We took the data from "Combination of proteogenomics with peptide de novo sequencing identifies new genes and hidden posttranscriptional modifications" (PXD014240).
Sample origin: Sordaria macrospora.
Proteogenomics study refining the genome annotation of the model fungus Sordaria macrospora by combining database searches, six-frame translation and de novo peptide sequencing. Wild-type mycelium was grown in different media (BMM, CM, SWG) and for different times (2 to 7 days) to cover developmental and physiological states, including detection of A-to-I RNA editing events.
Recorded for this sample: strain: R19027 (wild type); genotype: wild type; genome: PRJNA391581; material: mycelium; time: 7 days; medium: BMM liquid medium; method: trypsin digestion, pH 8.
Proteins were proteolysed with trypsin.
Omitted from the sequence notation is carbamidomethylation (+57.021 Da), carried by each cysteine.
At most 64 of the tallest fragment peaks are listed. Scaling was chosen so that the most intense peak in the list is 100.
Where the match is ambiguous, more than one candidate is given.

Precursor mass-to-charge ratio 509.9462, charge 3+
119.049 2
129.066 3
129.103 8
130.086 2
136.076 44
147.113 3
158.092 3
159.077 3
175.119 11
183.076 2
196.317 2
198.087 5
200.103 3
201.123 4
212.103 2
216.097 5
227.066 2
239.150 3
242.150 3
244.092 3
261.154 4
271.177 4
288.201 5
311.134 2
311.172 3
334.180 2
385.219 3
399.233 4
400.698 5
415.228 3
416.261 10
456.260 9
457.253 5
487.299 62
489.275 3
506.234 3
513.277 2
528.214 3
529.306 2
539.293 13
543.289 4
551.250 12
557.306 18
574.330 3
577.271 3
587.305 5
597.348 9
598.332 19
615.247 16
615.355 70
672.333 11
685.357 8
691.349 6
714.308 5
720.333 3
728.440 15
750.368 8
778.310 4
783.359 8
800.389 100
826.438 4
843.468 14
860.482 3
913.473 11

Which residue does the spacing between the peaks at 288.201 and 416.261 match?
For a gap of 128.060, the match is glutamine (Q), with residue mass 128.059.

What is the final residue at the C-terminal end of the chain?
R, that is, arginine.

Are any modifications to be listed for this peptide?
No modifications to list.

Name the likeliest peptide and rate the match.
1. VREATQDLQAQLR, 99%

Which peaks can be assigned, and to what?
800.389: b7, 615.355: y5, 487.299: y4, 598.332: y5-NH3, 557.306: b5, 728.440: y6, 843.468: y7, 539.293: b5-H2O, 913.473: b8, 175.119: y1, 416.261: y3, 456.260: b4, 783.359: b7-NH3, 685.357: b6, 288.201: y2, 400.698: b7^2, 216.097: internal QD-CO, 826.438: y7-NH3, 399.233: y3-NH3, 271.177: y2-NH3, 239.150: b2-NH3, 242.150: internal LQ, 200.103: internal QA, 244.092: internal QD, 158.092: y1-NH3, 385.219: b3, 334.180: b6-H2O^2, 529.306: a5